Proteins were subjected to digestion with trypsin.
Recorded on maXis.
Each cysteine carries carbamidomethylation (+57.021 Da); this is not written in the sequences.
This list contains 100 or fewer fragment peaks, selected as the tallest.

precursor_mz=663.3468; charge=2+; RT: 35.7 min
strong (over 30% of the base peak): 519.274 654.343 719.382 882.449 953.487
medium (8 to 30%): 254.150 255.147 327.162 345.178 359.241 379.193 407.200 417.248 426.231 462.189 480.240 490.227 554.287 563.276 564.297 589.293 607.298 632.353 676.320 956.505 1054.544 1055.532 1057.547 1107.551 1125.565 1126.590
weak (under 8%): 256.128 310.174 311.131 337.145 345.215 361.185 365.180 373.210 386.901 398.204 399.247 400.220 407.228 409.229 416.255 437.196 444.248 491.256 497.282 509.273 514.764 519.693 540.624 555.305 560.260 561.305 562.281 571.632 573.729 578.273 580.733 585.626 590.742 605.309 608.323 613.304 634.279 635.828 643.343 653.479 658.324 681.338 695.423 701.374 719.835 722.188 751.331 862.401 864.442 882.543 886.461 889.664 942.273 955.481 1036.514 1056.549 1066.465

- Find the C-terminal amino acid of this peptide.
  R (arginine).

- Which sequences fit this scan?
  VTATAYSLCALR
Chance of being right: 99%

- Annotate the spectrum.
  254.150	b3-H2O
345.178	int. TATA
345.215	a4
359.241	y3
373.210	b4
426.231	b5-H2O
444.248	b5
519.274	y4
554.287	y10-H2O++
589.293	b6-H2O
605.309	y11-NH3++
607.298	b6
632.353	y5
654.343	p-H2O++
676.320	b7-H2O
701.374	y6-H2O
719.382	y6
864.442	y7-H2O
882.449	y7
953.487	y8
1036.514	y9-H2O
1054.544	y9
1107.551	y10-H2O
1125.565	y10

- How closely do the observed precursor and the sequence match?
  Error in ppm: -1.4 (calculated m/z 663.3477).

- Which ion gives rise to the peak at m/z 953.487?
  Ion: y8. m/z: 953.487. Corresponds to the last 8 residues (AYSLCALR), charge 1+.